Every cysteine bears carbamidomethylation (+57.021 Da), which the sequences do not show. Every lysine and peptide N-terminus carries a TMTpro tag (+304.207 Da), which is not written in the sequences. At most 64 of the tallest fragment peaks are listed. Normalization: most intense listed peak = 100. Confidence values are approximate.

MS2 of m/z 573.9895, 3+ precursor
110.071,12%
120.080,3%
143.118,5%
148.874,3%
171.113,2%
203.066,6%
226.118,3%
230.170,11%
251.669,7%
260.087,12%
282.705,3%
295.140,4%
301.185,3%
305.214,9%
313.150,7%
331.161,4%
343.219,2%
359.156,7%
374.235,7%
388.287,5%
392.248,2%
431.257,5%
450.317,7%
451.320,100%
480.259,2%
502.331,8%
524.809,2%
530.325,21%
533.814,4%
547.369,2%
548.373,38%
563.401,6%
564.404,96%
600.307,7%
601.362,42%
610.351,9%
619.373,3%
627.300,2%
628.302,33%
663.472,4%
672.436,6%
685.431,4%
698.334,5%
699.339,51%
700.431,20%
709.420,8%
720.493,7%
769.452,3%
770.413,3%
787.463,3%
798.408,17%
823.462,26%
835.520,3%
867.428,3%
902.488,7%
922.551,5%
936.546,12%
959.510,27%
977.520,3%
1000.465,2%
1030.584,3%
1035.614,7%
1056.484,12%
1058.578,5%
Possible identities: {"S(ph)GVAVSDGVIK": "99%"}
Formula: C60[13C]14H129N14[15N]4O25P
Calculated monoisotopic mass: 1718.9465 Da
Precursor error: +0.1 ppm
Explained intensity: 67%
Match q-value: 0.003
Specificity: one end was not made by the enzyme
Peaks accounted for: 451.320: y1; 564.404: y2; 699.339: b4; 601.362: b4-H3PO4; 628.302: b3; 959.510: b8-H3PO4; 530.325: b3-H3PO4; 700.431: b5-H3PO4; 798.408: b5; 260.087: internal SDG; 305.214: tag ion; 902.488: b7-H3PO4; 600.307: a3; 359.156: internal VSDG; 720.493: y4; 203.066: internal SD; 143.118: internal VA-CO; 922.551: y6; 431.257: b2-H3PO4; 1058.578: b9-H3PO4; 663.472: y3; 770.413: a5; 835.520: y5; 282.705: y2++; 787.463: b6-H3PO4; 867.428: b6-H2O; 1000.465: b7; 171.113: internal VA

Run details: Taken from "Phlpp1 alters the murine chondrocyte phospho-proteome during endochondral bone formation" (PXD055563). Sample source (organism): Mus musculus. Sample conditions: material: chondrocytes; extract: phosphopeptide enriched (Fe-NTA); fraction: 08. For digestion, trypsin was used. The instrument was Orbitrap Fusion Lumos.